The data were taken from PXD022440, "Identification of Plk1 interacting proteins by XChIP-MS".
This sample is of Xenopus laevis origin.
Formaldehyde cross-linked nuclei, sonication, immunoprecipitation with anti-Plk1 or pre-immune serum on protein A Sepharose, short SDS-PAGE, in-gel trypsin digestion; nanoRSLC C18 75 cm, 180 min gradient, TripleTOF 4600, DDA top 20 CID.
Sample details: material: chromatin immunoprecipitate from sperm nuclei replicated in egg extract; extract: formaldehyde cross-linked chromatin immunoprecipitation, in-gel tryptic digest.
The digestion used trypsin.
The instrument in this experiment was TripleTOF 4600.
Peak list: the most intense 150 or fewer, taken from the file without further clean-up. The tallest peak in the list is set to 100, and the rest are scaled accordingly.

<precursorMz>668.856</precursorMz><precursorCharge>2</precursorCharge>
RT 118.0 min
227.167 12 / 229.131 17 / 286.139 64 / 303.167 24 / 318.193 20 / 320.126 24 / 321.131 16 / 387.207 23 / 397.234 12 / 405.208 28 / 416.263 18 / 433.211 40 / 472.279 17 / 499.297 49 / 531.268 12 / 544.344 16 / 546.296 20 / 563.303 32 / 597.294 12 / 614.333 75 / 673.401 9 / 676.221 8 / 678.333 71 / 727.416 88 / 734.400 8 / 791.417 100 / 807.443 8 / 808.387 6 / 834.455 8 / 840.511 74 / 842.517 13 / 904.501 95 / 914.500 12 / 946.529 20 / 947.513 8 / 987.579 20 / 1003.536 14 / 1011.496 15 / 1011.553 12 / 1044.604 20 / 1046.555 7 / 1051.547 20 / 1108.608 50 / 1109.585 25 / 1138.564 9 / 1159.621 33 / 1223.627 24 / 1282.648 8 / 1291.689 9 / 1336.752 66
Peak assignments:
416.26,y3 +IQR
563.30,y4 +M[+15.9949]
678.33,y5 +D
791.42,y6 +I
904.50,y7 +L
1051.55,y8 +F
1108.61,y9 +G
1223.63,y10 +D
286.14,b3 +IDG
433.21,b4 +F
546.30,b5 +L
614.33,y5-CH4SO
727.42,y6-CH4SO
387.21,y6-H2O++
1159.62,y10-CH4SO
320.13,DGF internal
Candidate sequences: {"IDGFLIDM[+15.9949]IQR": "very high"}
Explained intensity: 56%
Cleavages seen: 8 of 10